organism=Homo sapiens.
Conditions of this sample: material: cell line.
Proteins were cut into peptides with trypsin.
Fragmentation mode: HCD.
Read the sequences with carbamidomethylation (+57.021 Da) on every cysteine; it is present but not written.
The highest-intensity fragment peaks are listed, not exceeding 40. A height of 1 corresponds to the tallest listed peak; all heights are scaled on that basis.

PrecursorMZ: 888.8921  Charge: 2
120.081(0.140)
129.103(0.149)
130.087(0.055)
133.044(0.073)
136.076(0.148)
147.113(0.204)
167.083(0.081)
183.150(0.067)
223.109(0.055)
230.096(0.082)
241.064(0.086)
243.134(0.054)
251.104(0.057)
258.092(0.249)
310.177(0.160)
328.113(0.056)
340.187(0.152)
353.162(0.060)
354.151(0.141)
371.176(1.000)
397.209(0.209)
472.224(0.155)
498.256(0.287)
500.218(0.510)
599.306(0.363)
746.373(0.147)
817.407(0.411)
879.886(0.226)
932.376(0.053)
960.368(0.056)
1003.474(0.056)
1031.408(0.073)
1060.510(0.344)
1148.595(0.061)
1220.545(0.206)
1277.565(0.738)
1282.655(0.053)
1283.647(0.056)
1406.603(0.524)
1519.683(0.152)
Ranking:
- CPLEGCGWAFTTSYK, 0.99
Calculated monoisotopic mass: 1775.7647 Da | Matched intensity: 92% | Neutral mass: 1775.770 Da | Residues the ladder does not order: C1-P2, G7-W8
Marked peaks: [(371.176, "b3"), (1277.565, "y11"), (1406.603, "y12"), (500.218, "b4"), (817.407, "y7"), (599.306, "y5"), (1060.510, "y9"), (498.256, "y4"), (258.092, "b2"), (879.886, "p-H2O++"), (397.209, "y3"), (1220.545, "y10"), (147.113, "y1"), (310.177, "y2"), (472.224, "a4"), (1519.683, "y13"), (340.187, "int(PLE)"), (129.103, "y1-H2O"), (136.076, "immonium Y"), (746.373, "y6"), (120.081, "immonium F"), (230.096, "a2"), (1031.408, "b9"), (133.044, "a1"), (353.162, "b3-H2O"), (251.104, "int(SY)"), (960.368, "b8"), (223.109, "int(SY-CO)"), (130.087, "y1-NH3"), (243.134, "int(LE)"), (932.376, "a8")]